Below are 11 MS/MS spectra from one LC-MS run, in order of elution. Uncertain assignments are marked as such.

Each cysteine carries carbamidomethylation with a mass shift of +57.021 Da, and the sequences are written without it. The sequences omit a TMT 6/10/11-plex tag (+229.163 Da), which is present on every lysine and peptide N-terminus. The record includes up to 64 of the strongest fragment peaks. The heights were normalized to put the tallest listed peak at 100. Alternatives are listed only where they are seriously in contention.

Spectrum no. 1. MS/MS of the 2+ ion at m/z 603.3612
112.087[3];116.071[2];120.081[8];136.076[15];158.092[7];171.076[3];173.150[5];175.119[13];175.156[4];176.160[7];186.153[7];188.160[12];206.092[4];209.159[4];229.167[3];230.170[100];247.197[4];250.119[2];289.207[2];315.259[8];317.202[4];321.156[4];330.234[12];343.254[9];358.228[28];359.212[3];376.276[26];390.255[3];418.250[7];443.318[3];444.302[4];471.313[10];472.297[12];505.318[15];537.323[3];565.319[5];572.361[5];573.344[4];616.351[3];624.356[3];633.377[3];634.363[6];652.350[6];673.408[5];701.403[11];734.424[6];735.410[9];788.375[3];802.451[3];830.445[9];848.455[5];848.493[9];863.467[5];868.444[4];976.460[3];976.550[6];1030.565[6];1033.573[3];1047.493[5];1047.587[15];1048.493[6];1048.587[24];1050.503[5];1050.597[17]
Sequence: no confident match

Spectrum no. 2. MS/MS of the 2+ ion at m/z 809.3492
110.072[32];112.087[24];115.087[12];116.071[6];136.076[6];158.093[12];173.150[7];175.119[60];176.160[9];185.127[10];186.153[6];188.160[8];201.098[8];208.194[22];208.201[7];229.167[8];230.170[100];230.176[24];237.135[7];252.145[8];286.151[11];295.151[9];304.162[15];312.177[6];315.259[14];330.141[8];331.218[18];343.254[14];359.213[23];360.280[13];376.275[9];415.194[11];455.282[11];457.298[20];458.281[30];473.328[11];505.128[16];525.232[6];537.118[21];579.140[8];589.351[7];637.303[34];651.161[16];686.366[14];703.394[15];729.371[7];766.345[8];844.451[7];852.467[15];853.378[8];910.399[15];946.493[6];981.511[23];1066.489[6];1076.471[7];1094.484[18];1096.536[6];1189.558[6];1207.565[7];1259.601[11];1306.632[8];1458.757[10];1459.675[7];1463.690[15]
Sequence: unknown

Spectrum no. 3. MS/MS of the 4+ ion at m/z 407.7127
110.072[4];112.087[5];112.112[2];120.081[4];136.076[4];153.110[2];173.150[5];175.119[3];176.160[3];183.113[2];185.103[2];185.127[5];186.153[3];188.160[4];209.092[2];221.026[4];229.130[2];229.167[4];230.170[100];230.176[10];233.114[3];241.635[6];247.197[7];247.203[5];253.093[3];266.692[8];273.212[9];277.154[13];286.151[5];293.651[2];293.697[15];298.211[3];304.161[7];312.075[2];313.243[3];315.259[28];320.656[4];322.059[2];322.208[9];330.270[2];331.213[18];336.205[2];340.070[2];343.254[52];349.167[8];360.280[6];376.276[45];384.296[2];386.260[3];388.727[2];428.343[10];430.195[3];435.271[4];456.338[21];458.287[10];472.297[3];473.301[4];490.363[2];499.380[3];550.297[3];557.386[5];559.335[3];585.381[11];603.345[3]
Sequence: no confident match

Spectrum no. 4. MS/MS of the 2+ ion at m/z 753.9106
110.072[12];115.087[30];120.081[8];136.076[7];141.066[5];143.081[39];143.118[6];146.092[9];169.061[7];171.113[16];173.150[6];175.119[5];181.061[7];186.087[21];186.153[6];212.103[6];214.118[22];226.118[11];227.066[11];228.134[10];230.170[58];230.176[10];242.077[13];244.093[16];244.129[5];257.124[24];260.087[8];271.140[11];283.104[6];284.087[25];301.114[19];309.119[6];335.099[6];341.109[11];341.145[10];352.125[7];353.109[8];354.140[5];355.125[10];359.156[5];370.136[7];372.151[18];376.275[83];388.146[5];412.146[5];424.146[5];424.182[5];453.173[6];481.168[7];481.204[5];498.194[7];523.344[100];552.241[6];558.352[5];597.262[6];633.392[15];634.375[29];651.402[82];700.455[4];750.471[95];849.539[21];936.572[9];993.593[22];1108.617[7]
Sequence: no peptide assigned

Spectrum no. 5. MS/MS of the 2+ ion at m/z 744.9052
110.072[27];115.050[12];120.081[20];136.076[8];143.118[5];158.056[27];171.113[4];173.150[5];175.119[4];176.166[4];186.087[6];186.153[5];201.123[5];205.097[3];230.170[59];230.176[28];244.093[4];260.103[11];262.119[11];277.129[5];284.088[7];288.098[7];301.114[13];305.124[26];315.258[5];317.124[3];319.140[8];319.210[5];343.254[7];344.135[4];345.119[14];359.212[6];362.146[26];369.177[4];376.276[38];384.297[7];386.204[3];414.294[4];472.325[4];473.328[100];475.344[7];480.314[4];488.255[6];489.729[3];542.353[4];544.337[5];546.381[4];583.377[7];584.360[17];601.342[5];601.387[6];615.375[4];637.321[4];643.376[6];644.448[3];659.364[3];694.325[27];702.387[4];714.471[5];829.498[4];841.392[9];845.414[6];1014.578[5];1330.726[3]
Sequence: no reliable match

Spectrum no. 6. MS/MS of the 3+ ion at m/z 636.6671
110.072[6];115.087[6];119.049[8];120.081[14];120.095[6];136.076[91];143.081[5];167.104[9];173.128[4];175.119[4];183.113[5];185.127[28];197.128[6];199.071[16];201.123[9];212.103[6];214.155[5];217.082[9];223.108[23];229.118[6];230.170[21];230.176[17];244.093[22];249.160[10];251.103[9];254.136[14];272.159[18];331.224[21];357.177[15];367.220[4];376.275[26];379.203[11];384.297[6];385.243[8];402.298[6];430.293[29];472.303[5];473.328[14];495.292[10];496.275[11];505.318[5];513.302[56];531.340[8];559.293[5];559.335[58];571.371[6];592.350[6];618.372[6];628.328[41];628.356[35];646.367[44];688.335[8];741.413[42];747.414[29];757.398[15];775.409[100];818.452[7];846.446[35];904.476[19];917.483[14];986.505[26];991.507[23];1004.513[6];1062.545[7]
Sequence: no peptide assigned

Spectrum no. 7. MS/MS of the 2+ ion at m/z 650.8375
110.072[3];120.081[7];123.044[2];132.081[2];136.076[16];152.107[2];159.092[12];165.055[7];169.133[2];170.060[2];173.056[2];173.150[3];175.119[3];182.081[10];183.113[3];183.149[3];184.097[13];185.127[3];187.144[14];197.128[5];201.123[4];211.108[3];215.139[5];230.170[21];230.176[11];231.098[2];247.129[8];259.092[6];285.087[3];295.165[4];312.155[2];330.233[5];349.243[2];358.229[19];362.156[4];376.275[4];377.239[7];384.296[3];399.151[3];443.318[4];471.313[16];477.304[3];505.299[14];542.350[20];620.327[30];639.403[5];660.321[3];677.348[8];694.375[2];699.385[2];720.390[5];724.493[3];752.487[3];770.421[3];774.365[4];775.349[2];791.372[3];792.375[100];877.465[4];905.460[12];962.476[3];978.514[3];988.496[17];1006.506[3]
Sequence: no peptide assigned

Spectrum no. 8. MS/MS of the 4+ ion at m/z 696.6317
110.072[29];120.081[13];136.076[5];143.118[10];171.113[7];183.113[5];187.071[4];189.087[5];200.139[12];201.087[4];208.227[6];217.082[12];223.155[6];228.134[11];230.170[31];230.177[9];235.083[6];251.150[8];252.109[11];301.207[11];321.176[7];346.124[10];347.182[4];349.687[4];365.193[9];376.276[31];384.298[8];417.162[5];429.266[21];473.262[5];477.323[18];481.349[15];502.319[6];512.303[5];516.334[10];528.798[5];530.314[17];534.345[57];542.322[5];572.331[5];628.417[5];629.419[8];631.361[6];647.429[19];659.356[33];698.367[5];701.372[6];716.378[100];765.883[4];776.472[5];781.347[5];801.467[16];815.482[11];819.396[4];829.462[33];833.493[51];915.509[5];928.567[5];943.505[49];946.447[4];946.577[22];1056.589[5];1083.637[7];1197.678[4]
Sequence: unidentified

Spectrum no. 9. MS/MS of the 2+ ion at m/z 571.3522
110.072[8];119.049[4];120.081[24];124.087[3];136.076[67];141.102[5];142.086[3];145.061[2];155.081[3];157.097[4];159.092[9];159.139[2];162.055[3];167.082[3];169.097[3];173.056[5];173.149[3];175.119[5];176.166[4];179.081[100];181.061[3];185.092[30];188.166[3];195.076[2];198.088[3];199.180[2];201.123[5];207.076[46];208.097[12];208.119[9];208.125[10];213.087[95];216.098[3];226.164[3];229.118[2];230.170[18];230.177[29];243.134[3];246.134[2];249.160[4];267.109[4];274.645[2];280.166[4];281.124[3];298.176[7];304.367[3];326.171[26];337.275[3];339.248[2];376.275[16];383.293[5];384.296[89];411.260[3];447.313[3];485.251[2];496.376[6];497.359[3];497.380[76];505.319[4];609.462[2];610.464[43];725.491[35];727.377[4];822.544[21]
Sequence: no peptide assigned

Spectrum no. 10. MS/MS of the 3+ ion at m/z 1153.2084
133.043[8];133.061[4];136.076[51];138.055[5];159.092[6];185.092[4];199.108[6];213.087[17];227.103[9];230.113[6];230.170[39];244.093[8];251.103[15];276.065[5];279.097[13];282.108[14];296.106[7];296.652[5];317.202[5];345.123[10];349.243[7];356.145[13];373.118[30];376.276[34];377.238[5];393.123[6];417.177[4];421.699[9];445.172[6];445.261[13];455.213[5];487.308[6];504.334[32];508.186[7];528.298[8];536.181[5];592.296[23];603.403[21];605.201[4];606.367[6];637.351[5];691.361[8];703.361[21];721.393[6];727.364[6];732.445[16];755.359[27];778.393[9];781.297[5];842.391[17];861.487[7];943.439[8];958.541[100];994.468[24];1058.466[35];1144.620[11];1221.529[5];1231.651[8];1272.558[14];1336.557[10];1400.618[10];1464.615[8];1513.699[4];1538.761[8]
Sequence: no peptide assigned

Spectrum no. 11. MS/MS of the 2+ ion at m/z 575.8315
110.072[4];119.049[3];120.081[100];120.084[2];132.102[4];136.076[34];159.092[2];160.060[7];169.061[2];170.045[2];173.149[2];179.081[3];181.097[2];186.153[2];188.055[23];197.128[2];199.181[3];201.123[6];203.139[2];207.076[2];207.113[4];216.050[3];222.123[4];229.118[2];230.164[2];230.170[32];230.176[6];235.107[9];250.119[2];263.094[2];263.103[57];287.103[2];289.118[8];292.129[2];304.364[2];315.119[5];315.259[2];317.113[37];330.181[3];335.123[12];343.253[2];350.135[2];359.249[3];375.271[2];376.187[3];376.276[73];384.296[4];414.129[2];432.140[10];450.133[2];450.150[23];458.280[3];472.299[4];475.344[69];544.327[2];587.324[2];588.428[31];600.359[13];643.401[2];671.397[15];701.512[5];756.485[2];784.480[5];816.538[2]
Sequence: no reliable match

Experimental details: The sample was taken from Homo sapiens. Human cells were infected with SARS-CoV-2 and their proteome and translatome were profiled at 2, 6, 10 and 24 hours after infection. Samples were multiplexed with TMT labelling, with a bridge channel of control sample, and the pooled multiplex was fractionated by high-pH reversed-phase chromatography. Conditions of this sample: run type: fraction series; material: cells; fraction: 3. Proteolysis was carried out with trypsin. Note that the data were acquired on Q Exactive HF with HCD fragmentation.